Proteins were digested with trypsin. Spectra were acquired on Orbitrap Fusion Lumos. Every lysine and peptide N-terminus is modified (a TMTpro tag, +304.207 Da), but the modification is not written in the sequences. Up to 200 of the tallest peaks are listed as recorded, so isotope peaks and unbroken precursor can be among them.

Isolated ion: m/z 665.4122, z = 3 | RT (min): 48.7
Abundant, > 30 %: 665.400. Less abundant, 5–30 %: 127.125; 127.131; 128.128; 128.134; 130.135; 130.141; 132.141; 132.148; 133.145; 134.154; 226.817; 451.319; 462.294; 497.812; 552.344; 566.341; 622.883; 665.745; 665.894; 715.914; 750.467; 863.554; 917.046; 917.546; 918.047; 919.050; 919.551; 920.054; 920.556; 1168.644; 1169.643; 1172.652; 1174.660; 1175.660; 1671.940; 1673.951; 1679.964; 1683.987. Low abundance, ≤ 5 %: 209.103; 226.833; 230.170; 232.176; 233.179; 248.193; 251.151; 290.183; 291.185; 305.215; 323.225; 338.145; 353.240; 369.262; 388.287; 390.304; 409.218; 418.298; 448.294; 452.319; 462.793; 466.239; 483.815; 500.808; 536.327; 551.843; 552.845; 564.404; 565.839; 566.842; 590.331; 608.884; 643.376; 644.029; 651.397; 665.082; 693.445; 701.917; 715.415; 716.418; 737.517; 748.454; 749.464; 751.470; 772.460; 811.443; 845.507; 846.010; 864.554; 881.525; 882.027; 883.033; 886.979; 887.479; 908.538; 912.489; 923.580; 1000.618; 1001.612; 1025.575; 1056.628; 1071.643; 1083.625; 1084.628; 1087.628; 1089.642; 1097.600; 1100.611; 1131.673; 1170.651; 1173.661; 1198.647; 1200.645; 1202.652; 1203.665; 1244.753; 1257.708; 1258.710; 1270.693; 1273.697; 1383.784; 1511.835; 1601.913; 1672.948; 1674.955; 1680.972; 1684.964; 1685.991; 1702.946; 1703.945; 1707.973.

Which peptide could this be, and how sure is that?
KGEAHIGELK, 0.99

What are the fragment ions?
451.319 [y1], 564.404 [y2], 693.445 [y3], 750.467 [y4], 863.554 [y5], 1000.618 [y6], 500.808 [y6^2], 1071.643 [y7], 536.327 [y7^2], 1257.708 [y9], 737.517 [b1], 369.262 [b1^2], 923.580 [b3], 462.294 [b3^2], 497.812 [b4^2], 1131.673 [b5], 566.341 [b5^2], 1244.753 [b6], 622.883 [b6^2], 651.397 [b7^2], 715.914 [b8^2], 772.460 [b9^2], 338.145 [internal EAH], 305.215 [whole tag], 127.125 [reporter ion], 127.131 [reporter ion], 128.128 [reporter ion], 128.134 [reporter ion], 130.135 [reporter ion], 130.141 [reporter ion], 132.141 [reporter ion], 132.148 [reporter ion], 133.145 [reporter ion], 134.154 [reporter ion], 452.319 [y1+i], 462.793 [b3^2+i], 566.842 [b5^2+i], 716.418 [b8^2+i], 751.470 [y4+i], 864.554 [y5+i], 1258.710 [y9+i]

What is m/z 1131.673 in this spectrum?
The peak at m/z 1131.673 is assigned to b5, which represents the first 5 residues (KGEAH), charge 1+.

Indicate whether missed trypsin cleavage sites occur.
Yes, 1; the enzyme did not cut after K1.